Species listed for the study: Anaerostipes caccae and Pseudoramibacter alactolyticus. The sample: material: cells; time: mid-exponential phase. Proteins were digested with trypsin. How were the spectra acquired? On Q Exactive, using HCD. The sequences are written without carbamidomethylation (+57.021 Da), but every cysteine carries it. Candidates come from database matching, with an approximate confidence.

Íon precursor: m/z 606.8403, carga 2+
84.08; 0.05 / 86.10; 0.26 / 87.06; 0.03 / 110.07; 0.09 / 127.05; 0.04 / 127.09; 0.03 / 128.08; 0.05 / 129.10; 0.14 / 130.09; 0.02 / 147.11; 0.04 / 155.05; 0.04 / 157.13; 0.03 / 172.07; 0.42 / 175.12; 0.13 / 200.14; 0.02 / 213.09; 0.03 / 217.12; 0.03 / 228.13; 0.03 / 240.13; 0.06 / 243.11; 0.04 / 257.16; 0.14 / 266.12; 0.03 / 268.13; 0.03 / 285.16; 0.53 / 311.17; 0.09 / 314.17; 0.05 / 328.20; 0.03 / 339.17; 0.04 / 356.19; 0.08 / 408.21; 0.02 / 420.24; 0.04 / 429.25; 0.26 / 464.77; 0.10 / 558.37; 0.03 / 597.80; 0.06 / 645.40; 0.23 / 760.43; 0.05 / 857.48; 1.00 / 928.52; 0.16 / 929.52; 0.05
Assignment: GNLAPDSGVVKR
Posterior probability: 0.99
Other possibilities: none in contention
PTMs: none | Elemental formula: C51H89N17O17 | Protein: Dihydroxy-acid dehydratase (ilvD, B0MCE3) | Location: 377-388 | Taxon: Anaerostipes caccae
Identified fragments:
imm(K-NH3): 84.08
imm(L/I): 86.10
imm(N): 87.06
b2-NH3: 155.05
b2: 172.07
y1: 175.12
int(NL-CO): 200.14
int(PD): 213.09
int(NL): 228.13
a3: 257.16
b3-NH3: 268.13
b3: 285.16
a4: 328.20
b4-NH3: 339.17
b4: 356.19
y8-H2O 2+: 420.24
y8 2+: 429.25
y9 2+: 464.77
y5: 558.37
y6: 645.40
y7: 760.43
y8: 857.48
y9: 928.52